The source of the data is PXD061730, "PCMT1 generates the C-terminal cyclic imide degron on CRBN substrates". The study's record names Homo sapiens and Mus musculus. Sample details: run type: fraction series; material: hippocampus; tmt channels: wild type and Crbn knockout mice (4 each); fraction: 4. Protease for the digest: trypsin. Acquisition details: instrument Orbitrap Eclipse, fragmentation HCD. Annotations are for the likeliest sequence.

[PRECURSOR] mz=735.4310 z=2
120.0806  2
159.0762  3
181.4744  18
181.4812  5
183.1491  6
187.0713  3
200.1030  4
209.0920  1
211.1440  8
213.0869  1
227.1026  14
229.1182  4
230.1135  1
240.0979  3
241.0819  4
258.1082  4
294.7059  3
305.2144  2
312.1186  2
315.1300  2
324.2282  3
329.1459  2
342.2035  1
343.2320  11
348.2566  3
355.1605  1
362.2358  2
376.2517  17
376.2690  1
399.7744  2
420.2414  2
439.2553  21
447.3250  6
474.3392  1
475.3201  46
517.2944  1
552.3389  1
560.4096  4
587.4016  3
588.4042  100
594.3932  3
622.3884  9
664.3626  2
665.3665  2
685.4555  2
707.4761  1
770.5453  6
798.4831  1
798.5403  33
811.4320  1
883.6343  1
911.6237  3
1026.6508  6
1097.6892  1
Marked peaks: 159.0762 int(DA-28) | 183.1491 int(LP-28) | 187.0713 int(DA) | 200.1030 int(AQ) | 211.1440 int(LP) | 227.1026 y2-18 | 229.1182 int(LD) | 230.1135 int(QE-28) | 240.0979 int(QE-18) | 258.1082 int(QE) | 305.2144 cleaved tag | 315.1300 int(DAQ) | 324.2282 int(LPL) | 329.1459 int(AQE) | 342.2035 int(LLD) | 348.2566 a1 | 355.1605 y3-18 | 376.2517 b1 | 439.2553 int(PLLD) | 447.3250 a2 | 475.3201 b2 | 560.4096 a3 | 588.4042 b3 | 685.4555 b4 | 770.5453 a5 | 798.5403 b5 | 883.6343 a6 | 911.6237 b6 | 1026.6508 b7 | 1097.6892 b8
Top hit: [TMTpro]-AVLPLLDAQEP (99%)
Mods: a TMTpro tag on the N-terminus | Calculated mass: 1468.8462 Da | Error: +0.9 ppm | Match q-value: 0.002 | Source protein: Twinfilin-2 (Twf2, Q9Z0P5) | Protein positions: 56-66 | Taxon: Mus musculus | Measured neutral mass: 1468.847 Da | Cleavage: one end was not made by the enzyme